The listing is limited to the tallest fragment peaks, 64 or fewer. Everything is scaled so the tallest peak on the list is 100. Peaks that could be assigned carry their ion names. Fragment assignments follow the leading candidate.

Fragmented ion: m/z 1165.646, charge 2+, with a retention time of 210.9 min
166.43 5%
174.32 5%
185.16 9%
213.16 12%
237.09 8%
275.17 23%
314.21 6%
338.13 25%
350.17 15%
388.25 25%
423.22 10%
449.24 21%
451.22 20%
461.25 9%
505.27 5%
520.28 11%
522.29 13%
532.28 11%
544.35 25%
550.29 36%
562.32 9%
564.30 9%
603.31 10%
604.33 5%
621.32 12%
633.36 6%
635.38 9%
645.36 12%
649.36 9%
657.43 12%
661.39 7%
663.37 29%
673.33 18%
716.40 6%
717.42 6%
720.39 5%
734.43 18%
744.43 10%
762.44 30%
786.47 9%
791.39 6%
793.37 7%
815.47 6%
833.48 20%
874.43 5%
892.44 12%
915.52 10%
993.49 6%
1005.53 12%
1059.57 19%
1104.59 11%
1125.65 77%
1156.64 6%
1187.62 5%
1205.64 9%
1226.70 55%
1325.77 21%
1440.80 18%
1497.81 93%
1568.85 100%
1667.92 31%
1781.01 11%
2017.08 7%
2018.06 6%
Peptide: unassigned

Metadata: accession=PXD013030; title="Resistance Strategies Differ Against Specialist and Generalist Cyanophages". Protein digestion was performed with trypsin. The measurements used Q Exactive as the mass spectrometer and HCD for fragmentation.